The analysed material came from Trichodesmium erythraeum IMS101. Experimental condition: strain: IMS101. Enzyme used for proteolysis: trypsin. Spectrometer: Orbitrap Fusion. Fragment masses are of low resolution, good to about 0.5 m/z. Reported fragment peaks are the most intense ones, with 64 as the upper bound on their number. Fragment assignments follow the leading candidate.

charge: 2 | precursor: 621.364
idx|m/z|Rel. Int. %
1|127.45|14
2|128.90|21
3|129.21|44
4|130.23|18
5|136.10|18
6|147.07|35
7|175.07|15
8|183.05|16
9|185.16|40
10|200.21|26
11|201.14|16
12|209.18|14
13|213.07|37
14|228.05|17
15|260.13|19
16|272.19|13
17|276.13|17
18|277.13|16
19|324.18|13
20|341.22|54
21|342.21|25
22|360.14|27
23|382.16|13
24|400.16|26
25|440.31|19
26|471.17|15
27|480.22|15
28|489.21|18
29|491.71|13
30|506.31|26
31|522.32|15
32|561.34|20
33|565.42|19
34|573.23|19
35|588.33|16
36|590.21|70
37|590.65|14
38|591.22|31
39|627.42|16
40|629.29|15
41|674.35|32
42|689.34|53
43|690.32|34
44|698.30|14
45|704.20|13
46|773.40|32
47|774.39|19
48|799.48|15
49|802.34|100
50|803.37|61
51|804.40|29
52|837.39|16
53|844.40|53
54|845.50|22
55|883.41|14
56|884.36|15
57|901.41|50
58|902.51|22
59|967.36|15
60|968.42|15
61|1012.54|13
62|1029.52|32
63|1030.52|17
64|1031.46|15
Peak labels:
  175.07 y1 +R
  360.14 y3 +AN
  489.21 y4 +E
  590.21 y5 +T
  689.34 y6 +V
  802.34 y7 +L
  901.41 y8 +V
  1029.52 y9 +Q
  213.07 b2 +LV
  341.22 b3 +Q
  440.31 b4 +V
  471.17 y4-H2O
  573.23 y5-NH3
  883.41 y8-H2O
  324.18 b3-NH3
  185.16 a2
  803.37 y7 M+1
  902.51 y8 M+1
  1030.52 y9 M+1
Suggested sequence: LVQVLVTEANR
Confidence in the match: 0.99
Next best: none found
Modifications: none | Monoisotopic mass: 1240.7139 Da | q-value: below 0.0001 | Source protein: protein O-GlcNAc transferase (Tery_2387, Q112G9) | Taxon: Trichodesmium erythraeum